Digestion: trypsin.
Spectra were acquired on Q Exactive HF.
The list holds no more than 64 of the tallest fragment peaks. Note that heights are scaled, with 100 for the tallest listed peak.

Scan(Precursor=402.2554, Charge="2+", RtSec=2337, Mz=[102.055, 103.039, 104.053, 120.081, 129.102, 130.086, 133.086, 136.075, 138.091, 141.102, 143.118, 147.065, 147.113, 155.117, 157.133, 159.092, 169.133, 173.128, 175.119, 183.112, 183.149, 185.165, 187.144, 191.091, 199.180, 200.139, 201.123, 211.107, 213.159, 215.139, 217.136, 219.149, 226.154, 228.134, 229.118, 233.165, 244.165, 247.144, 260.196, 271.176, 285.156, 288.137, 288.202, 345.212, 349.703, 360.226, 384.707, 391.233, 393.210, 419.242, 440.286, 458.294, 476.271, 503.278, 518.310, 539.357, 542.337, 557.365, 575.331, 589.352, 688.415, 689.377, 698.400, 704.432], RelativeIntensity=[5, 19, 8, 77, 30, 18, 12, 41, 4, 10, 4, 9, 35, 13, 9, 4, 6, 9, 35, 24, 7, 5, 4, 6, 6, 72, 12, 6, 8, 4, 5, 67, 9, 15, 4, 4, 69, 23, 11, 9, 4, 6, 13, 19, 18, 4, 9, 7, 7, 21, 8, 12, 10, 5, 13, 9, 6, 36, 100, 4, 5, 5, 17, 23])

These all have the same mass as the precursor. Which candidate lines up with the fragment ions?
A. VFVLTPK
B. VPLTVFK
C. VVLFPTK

It is A, VFVLTPK. Match counts for b and y ions: 7 for A, 2 for B and 3 for C.

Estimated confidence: 99%
Labelled peaks: y1 (147.113); y2 (244.165); y3 (345.212); y4 (458.294); y5 (557.365); y6 (704.432); b2 (247.144); y1-H2O (129.102); y1-NH3 (130.086); y2-H2O (226.154); y4-H2O (440.286); y5-H2O (539.357); b5-H2O (542.337); a2 (219.149); internal FVL (360.226); imm F (120.081)
Likely also present: NLGVMLR/2 at m/z 401.73, with y1 (175.119); b2 (228.134); b3 (285.156); y2 (288.202); y3 (419.242); y4 (518.310); y5 (575.331); y6 (688.415)